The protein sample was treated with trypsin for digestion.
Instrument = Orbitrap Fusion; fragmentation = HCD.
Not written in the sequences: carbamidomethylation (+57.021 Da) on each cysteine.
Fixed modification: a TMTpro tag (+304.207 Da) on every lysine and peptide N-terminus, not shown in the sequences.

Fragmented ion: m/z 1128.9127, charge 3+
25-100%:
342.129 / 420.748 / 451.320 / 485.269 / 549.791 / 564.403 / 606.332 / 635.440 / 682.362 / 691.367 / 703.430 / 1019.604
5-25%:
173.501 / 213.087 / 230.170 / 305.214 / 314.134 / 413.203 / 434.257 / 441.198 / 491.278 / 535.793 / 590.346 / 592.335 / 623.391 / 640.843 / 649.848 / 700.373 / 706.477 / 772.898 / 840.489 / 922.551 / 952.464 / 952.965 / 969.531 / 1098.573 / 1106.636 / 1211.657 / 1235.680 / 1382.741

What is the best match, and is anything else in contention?
- EGVLHEELSTYPDEVFESPSEAALK, 99%

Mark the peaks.
451.320: y1, 564.403: y2, 635.440: y3, 706.477: y4, 922.551: y6, 1019.604: y7, 1106.636: y8, 1235.680: y9, 1382.741: y10, 434.257: b1, 491.278: b2, 590.346: b3, 703.430: b4, 840.489: b5, 420.748: b5++, 969.531: b6, 485.269: b6++, 1098.573: b7, 549.791: b7++, 1211.657: b8, 606.332: b8++, 649.848: b9++, 700.373: b10++, 952.464: b14++, 640.843: b9-H2O++, 691.367: b10-H2O++, 772.898: b11-H2O++, 213.087: int PD, 314.134: int ESP, 342.129: int PDE, 441.198: int PDEV, 305.214: cleaved tag, 952.965: b14++ 13C

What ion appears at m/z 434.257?
m/z 434.257 corresponds to b1, i.e. the first residue (E), charge 1+.